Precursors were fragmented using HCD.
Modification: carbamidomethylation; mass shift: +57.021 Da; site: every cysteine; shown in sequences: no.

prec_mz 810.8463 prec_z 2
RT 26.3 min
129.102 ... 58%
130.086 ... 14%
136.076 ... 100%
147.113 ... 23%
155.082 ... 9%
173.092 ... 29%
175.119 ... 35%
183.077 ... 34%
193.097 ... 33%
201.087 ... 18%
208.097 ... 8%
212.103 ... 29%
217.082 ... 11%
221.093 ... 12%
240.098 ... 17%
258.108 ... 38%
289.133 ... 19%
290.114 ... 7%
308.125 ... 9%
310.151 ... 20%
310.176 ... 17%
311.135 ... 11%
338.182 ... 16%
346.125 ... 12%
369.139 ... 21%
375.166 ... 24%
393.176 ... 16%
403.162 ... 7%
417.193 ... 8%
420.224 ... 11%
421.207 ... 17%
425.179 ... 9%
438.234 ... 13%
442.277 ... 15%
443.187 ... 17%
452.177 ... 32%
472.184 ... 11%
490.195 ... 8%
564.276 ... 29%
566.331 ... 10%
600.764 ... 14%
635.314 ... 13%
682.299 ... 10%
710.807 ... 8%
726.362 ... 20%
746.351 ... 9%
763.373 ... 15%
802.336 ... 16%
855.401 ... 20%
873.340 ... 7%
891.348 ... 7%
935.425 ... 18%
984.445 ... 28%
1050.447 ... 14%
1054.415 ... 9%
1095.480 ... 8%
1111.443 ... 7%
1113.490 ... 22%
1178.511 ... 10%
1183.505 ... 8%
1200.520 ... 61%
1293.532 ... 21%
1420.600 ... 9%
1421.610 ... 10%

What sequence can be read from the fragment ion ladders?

The precursor appears at m/z 810.8463 with charge 2+; its neutral mass is 1619.678 Da.

From a start of water plus a proton (19.018), the y ions read from the C-terminal end:
y1 147.113: +128.095 = K
y2 310.176: +163.063 = Y
y3 438.234: +128.058 = Q
y4 566.331: +128.097 = K
y5 726.362: +160.031 = C(+57.02)
y6 855.401: +129.039 = E
y7 984.445: +129.044 = E
y8 1113.490: +129.045 = E
y9 1200.520: +87.030 = S
y11 1420.600: +220.080 = possibly G + Y
Interval from the last y ion to the full peptide (MH+): 200.09 = possibly A + E

b series, N-terminal residue first, counted from a proton (1.007):
b2 201.087: +200.080 = possibly A + E
b3 258.108: +57.021 = G

Given the precursor mass, the b ion at 258.108 and the y ion at 1200.520 break bonds that are 163.06 apart: Y

Putting the steps together: [200.080 Da]GYSEEECKQYK. This is not a full sequence.

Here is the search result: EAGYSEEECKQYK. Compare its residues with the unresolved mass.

The gap of 200.080 is EA, calculated 200.080.
The whole peptide comes to 1619.677 Da, against 1619.678 measured.

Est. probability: 99%
What each peak is:
y_1 147.11
y_2 310.18
y_3 438.23
y_4 566.33
y_5 726.36
y_6 855.40
y_7 984.45
y_8 1113.49
y_9 1200.52
y_9²⁺ 600.76
y_10²⁺ 682.30
y_11 1420.60
y_11²⁺ 710.81
b_2 201.09
b_3 258.11
y_1-H2O 129.10
y_1-NH3 130.09
y_3-H2O 420.22
y_3-NH3 421.21
y_8-H2O 1095.48
y_9-NH3 1183.51
b_2-H2O 183.08
b_3-H2O 240.10
b_4-H2O 403.16
b_5-H2O 490.20
a_2 173.09
prec-NH3²⁺ 802.34
internal-GY-CO 193.10
internal-SE 217.08
internal-GY 221.09
internal-CK 289.13
internal-GYS-H2O 290.11
internal-GYS 308.13
internal-SEE 346.13
internal-CKQ 417.19
imm(Y) 136.08
y_11 iso1 1421.61